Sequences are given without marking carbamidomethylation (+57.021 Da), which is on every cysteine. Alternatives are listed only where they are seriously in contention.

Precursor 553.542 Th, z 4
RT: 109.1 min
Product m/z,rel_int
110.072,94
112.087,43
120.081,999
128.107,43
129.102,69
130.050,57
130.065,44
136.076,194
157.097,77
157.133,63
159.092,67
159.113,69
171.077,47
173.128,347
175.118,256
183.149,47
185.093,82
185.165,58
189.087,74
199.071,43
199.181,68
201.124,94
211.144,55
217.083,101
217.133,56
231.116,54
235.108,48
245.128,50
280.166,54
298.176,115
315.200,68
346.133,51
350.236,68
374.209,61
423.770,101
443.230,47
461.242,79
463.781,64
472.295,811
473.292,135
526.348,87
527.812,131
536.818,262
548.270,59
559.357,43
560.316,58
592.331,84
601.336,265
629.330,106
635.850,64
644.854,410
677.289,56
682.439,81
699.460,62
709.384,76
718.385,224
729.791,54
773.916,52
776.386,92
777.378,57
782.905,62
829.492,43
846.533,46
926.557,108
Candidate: SPLYSVEFSEEPFGVIVRR
Reliability: almost certain, 99%
PTMs: none | Molecular formula: C102H155N25O30 | Intensity explained: 78% | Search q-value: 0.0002 | Precursor neutral mass: 2210.139 Da | Peptide ends: one end was not made by the enzyme | Stretches of unproven order: S1-P2, G14-R18
Marked peaks: 112.087 (imm. R-NH3), 120.081 (imm. F), 136.076 (imm. Y), 157.097 (a2+), 175.118 (y1+), 183.149 (internal PL-CO), 185.093 (b2+), 189.087 (internal SE-CO), 199.071 (internal SE-H2O), 211.144 (internal PL), 217.083 (internal SE), 217.133 (internal PF-CO), 235.108 (internal FS), 245.128 (internal PF), 280.166 (b3-H2O+), 298.176 (b3+), 315.200 (y8+++), 350.236 (y6++), 374.209 (internal PLY), 423.770 (y7++), 443.230 (b4-H2O+), 461.242 (b4+), 463.781 (y8-NH3++), 472.295 (y8++), 526.348 (y4-NH3+), 527.812 (y9-H2O++), 536.818 (y9++), 548.270 (b5+), 592.331 (y10-H2O++), 601.336 (y10++), 629.330 (b6-H2O+), 635.850 (y11-H2O++), 644.854 (y11++), 682.439 (y6-NH3+), 699.460 (y6+), 709.384 (y12-H2O++), 718.385 (y12++), 773.916 (y13-H2O++), 776.386 (b7+), 782.905 (y13++), 829.492 (y7-NH3+), 846.533 (y7+), 926.557 (y8-NH3+)

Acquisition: Organism: Homo sapiens. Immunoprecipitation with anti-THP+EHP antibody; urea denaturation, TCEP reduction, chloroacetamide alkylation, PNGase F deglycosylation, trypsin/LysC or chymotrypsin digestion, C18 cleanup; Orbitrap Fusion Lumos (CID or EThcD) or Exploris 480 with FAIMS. Sample details: material: urine; method: Orbitrap Exploris 480, FAIMS 3 compensation voltages, 180 min gradient. The enzyme used for digestion was trypsin. How were the ions fragmented? By HCD.